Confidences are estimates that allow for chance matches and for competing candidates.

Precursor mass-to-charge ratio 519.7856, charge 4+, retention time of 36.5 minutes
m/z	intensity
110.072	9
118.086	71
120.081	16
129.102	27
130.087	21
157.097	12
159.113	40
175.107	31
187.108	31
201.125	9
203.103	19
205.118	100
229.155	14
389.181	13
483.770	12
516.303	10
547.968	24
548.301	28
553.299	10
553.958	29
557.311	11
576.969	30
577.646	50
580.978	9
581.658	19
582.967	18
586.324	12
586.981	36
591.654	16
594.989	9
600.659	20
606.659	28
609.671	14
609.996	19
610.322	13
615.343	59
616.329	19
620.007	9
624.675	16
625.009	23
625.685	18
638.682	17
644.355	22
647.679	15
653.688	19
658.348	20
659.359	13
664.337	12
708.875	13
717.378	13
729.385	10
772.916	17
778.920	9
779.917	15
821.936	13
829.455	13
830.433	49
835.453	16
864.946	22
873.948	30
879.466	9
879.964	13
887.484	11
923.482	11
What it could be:
#1 TTGTTTRRFVGHTKDVLSV | 90%
Modified residues: none | Molecular formula: C89H150N28O29 | Monoisotopic mass: 2075.1124 Da | Mass error: +0.5 ppm | Share of listed intensity explained: 38% | Bond coverage: 8 of 18 | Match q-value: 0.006 | Protein's organism: Homo sapiens
Peak annotations:
118.086,y1+
205.118,y2+
203.103,b2+
658.348,b12++
708.875,b13++
772.916,b14++
830.433,b15++
553.958,b15+++
879.964,b16++
586.981,b16+++
624.675,b17+++
653.688,b18+++
187.108,y2-H2O+
175.107,a2+
110.072,H immonium
120.081,F immonium
625.009,b17+++ isotope

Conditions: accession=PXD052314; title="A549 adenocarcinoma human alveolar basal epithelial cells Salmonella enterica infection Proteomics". Species in the dataset: Escherichia coli and Homo sapiens. Experimental condition: strain: A549; material: cells. The peptides were measured without protease digestion. MS/MS on Orbitrap Exploris 480, fragmentation by HCD.